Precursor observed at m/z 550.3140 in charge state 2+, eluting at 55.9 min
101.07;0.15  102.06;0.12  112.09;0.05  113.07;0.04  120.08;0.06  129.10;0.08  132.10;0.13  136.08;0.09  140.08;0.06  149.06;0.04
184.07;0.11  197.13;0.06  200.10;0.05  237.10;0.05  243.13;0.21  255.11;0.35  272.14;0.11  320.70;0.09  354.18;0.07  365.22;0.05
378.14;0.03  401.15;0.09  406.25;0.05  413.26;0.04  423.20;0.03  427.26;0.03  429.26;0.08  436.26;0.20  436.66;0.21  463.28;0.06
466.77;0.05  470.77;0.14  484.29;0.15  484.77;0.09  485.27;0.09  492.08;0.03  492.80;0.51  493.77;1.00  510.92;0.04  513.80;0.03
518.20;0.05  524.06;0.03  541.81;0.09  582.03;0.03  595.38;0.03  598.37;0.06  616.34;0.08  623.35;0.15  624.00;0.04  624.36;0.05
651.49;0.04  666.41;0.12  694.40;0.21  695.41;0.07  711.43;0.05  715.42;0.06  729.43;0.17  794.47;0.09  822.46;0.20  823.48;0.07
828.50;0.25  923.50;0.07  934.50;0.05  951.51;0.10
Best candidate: DRVLRAQEI [very strong, 99%]
Mods: none
Precursor mass error: -1.0 ppm
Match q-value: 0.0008
Protein: Neuronal pentraxin-2 (NPTX2, P47972)
Neutral mass: 1098.613 Da
Order taken from the database: Q7-E8
Assigned peaks:
132.10: y1
616.34: y5
729.43: y6
828.50: y7
492.80: y8(2+)
272.14: b2
484.29: b4
320.70: b5(2+)
711.43: b6
484.77: b8(2+)
243.13: y2-H2O
255.11: b2-NH3
354.18: b3-NH3
694.40: b6-NH3
822.46: b7-NH3
951.51: b8-NH3
541.81: p-NH3(2+)
200.10: int(AQ)
101.07: immonium Q
102.06: immonium E
112.09: immonium R-NH3
485.27: b8(2+)+i

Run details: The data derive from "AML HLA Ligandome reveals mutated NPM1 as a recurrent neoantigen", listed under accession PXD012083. The sample under study is from Homo sapiens. The sample: material: peripheral blood mononuclear cells; clinical group: acute myeloid leukemia; extract: HLA-bound peptides (immunoprecipitation). No enzymatic digestion preceded the measurement of these peptides. How were the ions fragmented? By HCD.